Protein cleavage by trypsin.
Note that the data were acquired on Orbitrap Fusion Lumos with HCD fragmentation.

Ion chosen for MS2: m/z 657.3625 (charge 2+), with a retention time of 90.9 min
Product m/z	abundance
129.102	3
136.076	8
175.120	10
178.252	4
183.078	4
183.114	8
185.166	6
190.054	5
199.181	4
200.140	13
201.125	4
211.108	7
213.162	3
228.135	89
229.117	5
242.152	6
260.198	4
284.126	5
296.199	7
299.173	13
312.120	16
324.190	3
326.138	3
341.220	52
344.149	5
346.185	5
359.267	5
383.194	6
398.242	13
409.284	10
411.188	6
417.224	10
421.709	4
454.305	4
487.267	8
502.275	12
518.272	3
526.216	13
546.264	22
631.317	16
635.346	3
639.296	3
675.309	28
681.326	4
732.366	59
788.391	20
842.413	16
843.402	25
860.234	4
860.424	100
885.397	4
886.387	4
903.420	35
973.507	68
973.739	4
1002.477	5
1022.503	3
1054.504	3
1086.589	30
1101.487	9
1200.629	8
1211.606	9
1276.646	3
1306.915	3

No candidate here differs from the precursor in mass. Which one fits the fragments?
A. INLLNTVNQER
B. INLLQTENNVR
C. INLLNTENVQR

Candidate B: INLLQTENNVR. How many b and y ions match? 9 for A, 11 for B and 8 for C.

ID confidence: near certain
Fragment assignments: 175.12 -> y1, 502.28 -> y4, 631.32 -> y5, 732.37 -> y6, 860.42 -> y7, 973.51 -> y8, 1086.59 -> y9, 1200.63 -> y10, 228.14 -> b2, 341.22 -> b3, 454.31 -> b4, 842.41 -> y7-H2O, 843.40 -> y7-NH3, 421.71 -> y7-H2O^2+, 211.11 -> b2-NH3, 324.19 -> b3-NH3, 200.14 -> a2, 242.15 -> internal LQ